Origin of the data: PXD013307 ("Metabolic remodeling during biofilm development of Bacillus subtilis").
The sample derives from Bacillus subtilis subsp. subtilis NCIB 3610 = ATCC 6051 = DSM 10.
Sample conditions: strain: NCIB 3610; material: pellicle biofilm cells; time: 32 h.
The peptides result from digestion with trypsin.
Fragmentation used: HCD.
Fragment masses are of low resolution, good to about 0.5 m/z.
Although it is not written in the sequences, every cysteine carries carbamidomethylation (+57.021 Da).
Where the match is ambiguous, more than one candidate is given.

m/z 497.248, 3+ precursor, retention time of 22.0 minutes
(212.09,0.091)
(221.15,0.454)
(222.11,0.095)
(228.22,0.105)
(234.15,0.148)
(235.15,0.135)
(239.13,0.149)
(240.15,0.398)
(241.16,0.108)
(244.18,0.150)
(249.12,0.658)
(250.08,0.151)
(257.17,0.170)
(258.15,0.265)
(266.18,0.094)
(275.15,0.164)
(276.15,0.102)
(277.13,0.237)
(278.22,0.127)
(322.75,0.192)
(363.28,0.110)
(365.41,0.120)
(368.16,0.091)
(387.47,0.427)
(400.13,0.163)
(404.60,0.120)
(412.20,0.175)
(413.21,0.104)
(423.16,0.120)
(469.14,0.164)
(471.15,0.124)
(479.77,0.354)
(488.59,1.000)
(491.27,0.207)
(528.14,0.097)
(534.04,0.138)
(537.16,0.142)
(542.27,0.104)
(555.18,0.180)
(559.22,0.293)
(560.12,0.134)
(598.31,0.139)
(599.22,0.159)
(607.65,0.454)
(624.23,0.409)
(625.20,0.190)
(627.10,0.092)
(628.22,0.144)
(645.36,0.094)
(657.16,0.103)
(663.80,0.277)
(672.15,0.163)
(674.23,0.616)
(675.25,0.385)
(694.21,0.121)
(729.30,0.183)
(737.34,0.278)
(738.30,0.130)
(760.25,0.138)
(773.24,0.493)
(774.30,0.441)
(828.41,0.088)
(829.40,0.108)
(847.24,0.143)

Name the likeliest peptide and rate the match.
FEEQQVTHSGISK (0.99)

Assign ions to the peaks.
234.15 [y2], 249.12 [a2], 277.13 [b2], 365.41 [y7^2], 491.27 [y5], 607.65 [y11^2], 628.22 [y6], 672.15 [y12^2 or b12^2], 729.30 [y7], 828.41 [y8]